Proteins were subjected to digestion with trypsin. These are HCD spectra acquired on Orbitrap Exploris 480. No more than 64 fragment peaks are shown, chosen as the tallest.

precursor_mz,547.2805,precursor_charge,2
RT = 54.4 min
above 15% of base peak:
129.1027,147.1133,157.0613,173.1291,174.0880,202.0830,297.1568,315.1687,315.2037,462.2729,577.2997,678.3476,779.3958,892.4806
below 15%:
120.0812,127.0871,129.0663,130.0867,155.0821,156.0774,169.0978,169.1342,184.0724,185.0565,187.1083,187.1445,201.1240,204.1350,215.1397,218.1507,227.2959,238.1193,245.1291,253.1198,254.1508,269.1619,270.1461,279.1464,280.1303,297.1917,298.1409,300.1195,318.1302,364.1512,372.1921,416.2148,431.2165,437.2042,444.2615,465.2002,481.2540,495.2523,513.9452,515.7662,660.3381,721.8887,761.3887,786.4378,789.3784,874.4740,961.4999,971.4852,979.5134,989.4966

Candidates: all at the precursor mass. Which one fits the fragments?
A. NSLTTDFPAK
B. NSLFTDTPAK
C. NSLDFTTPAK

Candidate A: NSLTTDFPAK.

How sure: 0.99
Ions assigned: 120.0812 = F immonium; 129.1027 = y1-H2O; 130.0867 = y1-NH3; 147.1133 = y1; 169.0978 = internal-PA; 174.0880 = a2; 184.0724 = b2-H2O; 185.0565 = b2-NH3; 187.1445 = internal-LT-CO; 201.1240 = y2-NH3; 202.0830 = b2; 215.1397 = internal-LT; 218.1507 = y2; 245.1291 = internal-FP; 297.1568 = b3-H2O; 297.1917 = y3-H2O; 298.1409 = b3-NH3; 300.1195 = internal-TTD-H2O; 315.1687 = b3; 315.2037 = y3; 318.1302 = internal-TTD; 364.1512 = internal-TDF; 416.2148 = b4; 431.2165 = internal-LTTD; 444.2615 = y4-H2O; 462.2729 = y4; 465.2002 = internal-TTDF; 481.2540 = y9-H2O++; 577.2997 = y5; 660.3381 = y6-H2O; 678.3476 = y6; 761.3887 = y7-H2O; 779.3958 = y7; 874.4740 = y8-H2O; 892.4806 = y8; 961.4999 = y9-H2O; 979.5134 = y9